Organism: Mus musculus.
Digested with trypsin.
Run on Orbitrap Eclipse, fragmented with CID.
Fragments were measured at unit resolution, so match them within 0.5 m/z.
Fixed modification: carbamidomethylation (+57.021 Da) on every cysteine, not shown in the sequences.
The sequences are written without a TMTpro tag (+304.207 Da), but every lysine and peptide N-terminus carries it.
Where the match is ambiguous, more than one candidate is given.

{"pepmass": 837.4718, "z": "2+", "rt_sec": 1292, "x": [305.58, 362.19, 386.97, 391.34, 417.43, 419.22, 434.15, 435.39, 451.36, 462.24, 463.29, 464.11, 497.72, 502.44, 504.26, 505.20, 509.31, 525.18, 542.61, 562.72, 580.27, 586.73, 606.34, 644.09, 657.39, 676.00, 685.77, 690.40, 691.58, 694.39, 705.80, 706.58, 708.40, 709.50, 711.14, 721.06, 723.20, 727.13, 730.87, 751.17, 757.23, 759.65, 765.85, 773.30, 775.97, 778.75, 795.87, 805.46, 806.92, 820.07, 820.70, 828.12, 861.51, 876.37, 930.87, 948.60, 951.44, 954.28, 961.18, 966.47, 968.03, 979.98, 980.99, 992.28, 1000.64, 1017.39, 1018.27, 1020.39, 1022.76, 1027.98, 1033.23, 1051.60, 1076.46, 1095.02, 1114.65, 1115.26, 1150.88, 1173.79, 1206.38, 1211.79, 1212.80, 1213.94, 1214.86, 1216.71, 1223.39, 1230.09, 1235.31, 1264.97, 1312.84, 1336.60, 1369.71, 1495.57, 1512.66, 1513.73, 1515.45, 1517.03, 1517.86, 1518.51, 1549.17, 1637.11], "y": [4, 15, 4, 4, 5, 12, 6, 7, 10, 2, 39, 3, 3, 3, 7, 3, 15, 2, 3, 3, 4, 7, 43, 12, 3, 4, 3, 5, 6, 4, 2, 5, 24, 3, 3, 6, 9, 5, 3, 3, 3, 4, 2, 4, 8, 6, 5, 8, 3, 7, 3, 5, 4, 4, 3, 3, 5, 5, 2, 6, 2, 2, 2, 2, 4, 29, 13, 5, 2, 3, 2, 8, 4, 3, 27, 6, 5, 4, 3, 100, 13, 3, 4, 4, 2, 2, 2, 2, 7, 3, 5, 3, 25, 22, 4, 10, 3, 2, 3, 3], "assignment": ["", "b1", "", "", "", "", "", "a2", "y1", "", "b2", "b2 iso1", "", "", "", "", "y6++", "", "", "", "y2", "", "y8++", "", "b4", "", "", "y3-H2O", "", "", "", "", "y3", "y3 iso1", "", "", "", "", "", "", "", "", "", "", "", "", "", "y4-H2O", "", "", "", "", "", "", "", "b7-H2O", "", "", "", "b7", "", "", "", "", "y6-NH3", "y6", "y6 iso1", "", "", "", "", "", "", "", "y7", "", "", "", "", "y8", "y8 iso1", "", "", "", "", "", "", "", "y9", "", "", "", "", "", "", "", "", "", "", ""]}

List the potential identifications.
GTPPPPDQEK
Certainty: 0.99
Other contenders: -